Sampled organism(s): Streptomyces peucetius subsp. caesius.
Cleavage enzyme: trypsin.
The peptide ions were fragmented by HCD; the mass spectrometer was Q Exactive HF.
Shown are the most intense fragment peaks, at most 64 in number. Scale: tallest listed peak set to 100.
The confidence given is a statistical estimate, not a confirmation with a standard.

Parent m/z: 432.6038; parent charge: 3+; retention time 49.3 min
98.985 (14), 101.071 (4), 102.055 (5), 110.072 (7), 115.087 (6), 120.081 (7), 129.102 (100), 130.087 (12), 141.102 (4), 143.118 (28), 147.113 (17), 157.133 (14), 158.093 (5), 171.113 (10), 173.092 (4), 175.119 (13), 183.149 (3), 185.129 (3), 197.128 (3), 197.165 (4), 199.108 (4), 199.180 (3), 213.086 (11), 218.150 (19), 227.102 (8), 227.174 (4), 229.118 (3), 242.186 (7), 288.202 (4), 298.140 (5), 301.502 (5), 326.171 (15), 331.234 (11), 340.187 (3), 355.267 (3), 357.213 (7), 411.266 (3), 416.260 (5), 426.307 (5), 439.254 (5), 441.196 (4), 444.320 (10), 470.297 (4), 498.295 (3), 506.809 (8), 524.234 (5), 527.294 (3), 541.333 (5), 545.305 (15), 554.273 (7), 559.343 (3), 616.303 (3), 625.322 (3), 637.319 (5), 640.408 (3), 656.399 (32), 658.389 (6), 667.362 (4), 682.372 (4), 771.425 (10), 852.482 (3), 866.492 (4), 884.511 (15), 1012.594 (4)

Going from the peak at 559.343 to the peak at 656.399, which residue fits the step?
The two peaks differ by 97.056; this matches proline (P), residue mass 97.053.

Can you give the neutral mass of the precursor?
1294.790 Da, obtained as 3 × (m/z − 1.00728).

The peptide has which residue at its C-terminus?
Lysine (K).

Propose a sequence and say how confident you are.
VALKLDPDLLAK 99%

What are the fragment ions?
129.10 y1-H2O, 130.09 y1-NH3, 143.12 a2, 147.11 y1, 171.11 b2, 218.15 y2, 326.17 int. LDP, 331.23 y3, 357.21 int. KLD, 426.31 y4-H2O, 439.25 int. PDLL, 441.20 int. LDPD, 444.32 y4, 470.30 int. LKLD, 498.30 y9-NH3++, 506.81 y9++, 541.33 y5-H2O, 559.34 y5, 640.41 b6, 656.40 y6, 771.43 y7, 852.48 b8, 866.49 y8-H2O, 884.51 y8, 1012.59 y9

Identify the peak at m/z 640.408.
m/z 640.408 corresponds to b6, i.e. the first 6 residues (VALKLD), charge 1+.

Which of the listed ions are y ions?
y1, y2, y3, y4, y5, y6, y7, y8 and y9.

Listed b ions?
b2, b6 and b8.

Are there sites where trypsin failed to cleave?
Missed sites: 1, after K4.